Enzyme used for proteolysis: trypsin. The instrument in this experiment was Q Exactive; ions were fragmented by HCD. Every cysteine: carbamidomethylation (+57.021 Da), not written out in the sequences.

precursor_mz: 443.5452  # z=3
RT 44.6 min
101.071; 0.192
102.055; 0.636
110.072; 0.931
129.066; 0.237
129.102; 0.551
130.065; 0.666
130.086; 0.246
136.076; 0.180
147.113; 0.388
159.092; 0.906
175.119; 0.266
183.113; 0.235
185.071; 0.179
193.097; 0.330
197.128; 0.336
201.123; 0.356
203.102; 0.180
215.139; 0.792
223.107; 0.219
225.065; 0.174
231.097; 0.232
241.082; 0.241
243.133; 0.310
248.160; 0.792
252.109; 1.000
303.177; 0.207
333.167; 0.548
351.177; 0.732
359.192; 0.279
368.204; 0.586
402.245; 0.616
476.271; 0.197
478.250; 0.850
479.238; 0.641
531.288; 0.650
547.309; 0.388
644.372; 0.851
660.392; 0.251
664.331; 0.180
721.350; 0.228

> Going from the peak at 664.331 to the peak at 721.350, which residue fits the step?
The peaks are 57.019 apart, matching glycine (G) with residue mass 57.021.

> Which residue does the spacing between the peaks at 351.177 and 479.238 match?
A gap of 128.061 fits glutamine (Q), residue mass 128.059.

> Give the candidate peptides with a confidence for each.
HNVQEGWTETK
Confidence: 0.99

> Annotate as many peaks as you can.
252.109: b2
110.072: imm. H
159.092: imm. W
478.250: y4
248.160: y2
351.177: b3
479.238: b4
102.055: imm. E
129.102: y1-H2O
333.167: b3-H2O
147.113: y1
359.192: y3-H2O
130.086: y1-NH3
231.097: int(TE)
721.350: y6
101.071: imm. Q
203.102: int(TE-CO)
664.331: y5

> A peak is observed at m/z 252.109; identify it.
At m/z 252.109: b2, corresponding to the first 2 residues (HN), charge 1+.